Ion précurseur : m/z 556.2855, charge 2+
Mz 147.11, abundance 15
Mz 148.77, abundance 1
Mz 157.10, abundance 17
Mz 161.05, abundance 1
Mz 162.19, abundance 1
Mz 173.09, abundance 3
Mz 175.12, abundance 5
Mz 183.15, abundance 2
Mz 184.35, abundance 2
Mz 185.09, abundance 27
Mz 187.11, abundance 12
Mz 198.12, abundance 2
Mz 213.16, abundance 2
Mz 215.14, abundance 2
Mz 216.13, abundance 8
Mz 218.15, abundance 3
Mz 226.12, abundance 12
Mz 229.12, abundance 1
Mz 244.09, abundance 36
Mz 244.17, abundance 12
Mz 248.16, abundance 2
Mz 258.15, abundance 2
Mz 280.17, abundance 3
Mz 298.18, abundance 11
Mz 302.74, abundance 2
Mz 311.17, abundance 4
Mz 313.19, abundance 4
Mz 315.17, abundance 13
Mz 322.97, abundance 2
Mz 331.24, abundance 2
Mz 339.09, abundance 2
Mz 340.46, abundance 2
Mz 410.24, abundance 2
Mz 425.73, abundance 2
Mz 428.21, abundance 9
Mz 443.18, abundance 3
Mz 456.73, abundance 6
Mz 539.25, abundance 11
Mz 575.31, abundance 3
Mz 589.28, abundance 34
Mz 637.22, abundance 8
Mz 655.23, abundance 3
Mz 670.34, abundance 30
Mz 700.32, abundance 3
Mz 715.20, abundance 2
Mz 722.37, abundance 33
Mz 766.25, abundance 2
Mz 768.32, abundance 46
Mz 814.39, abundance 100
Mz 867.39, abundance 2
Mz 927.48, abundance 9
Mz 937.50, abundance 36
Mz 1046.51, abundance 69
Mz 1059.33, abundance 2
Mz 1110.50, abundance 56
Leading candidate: SPLPQPSEEK, probability 90%
Mods: none; Cleavages seen: 4 of 9; Protein match: Chromatin assembly factor 1 subunit B (Chaf1b, Q9D0N7); Location: 465-474; Neutral mass: 1110.556 Da
Labelled peaks: 147.11 (y1); 157.10 (a2); 185.09 (b2); 258.15 (y2-H2O); 280.17 (b3-H2O); 298.18 (b3); 443.18 (internal PSEE); 539.25 (internal PQPSE); 589.28 (y5); 700.32 (y6-NH3); 814.39 (y7); 927.48 (y8)

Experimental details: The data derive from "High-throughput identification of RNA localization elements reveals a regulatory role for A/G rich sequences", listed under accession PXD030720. Derived from Mus musculus. Sample conditions: material: RNA pull-down eluate from differentiated neuronal cell lysate; extract: desthiobiotinylated RNA affinity purification. Enzyme used for proteolysis: trypsin. Tandem mass spectra were obtained on Q Exactive HF. Fragment m/z values are singly charged equivalents where a charge could be assigned, and as recorded otherwise.